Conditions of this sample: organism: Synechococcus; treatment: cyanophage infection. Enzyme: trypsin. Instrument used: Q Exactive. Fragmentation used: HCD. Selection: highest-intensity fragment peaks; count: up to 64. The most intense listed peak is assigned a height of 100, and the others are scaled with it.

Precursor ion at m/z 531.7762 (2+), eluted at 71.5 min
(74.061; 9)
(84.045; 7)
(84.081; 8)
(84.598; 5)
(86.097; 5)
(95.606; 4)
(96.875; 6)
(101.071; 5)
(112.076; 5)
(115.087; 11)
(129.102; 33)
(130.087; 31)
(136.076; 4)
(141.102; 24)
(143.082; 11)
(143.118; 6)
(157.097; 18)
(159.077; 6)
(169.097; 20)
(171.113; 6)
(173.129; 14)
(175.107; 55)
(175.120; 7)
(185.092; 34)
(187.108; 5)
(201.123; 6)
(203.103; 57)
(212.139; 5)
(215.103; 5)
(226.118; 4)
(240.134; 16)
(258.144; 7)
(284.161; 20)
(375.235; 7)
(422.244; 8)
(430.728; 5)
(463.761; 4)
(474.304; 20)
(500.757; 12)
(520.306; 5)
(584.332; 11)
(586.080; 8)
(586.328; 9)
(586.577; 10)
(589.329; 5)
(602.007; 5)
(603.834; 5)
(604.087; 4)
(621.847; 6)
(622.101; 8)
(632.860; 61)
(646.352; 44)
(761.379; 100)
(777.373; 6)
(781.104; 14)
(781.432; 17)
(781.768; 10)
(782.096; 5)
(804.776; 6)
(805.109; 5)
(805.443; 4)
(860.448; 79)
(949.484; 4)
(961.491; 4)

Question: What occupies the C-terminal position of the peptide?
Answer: Arginine, R.

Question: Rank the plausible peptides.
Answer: {"TTVN[+0.9840]GDVTVR": 0.99}

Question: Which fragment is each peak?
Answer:
  175.12 y1
  375.24 y3
  474.30 y4
  589.33 y5
  646.35 y6
  761.38 y7
  860.45 y8
  430.73 y8(2+)
  961.49 y9
  203.10 b2
  185.09 b2-H2O
  284.16 b3-H2O
  74.06 a1
  175.11 a2
  173.13 int TV-CO
  187.11 int VN[+0.9840]-CO
  201.12 int TV
  215.10 int VN[+0.9840]

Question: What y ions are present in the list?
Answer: y1, y3, y4, y5, y6, y7, y8 and y9.